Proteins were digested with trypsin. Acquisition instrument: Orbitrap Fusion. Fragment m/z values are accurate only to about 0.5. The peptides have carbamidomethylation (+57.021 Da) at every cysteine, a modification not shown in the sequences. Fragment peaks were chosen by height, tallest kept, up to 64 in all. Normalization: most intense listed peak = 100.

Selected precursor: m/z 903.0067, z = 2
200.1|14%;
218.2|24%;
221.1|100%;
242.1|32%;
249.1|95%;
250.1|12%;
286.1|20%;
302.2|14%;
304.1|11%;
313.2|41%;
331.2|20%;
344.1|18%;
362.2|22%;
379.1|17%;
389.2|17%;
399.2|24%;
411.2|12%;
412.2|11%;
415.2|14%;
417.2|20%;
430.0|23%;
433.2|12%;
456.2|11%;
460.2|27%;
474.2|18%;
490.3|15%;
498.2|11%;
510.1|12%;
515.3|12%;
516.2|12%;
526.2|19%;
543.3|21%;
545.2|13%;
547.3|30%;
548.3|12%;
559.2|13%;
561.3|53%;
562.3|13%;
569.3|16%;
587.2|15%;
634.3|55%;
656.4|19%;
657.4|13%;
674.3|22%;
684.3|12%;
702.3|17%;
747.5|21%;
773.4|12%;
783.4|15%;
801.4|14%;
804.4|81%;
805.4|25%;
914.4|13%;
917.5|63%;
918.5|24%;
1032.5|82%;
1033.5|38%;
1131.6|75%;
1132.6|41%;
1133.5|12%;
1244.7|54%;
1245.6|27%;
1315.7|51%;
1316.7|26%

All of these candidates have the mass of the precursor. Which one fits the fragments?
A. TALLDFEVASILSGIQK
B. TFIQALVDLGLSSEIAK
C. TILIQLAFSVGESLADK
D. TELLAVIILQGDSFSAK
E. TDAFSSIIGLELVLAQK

B fits best. Matching b and y ions: 2 for A, 18 for B, 2 for C, 2 for D and 0 for E.

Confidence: 0.99
Peak assignments: 218.2 = y2, 331.2 = y3, 460.2 = y4, 547.3 = y5, 634.3 = y6, 747.5 = y7, 804.4 = y8, 917.5 = y9, 1032.5 = y10, 1131.6 = y11, 1244.7 = y12, 1315.7 = y13, 249.1 = b2, 362.2 = b3, 490.3 = b4, 561.3 = b5, 674.3 = b6, 773.4 = b7, 200.1 = y2-H2O, 313.2 = y3-H2O, 344.1 = b3-H2O, 543.3 = b5-H2O, 656.4 = b6-H2O, 221.1 = a2, 548.3 = y5 isotope, 562.3 = b5 isotope, 805.4 = y8 isotope, 918.5 = y9 isotope, 1033.5 = y10 isotope, 1132.6 = y11 isotope, 1245.6 = y12 isotope, 1316.7 = y13 isotope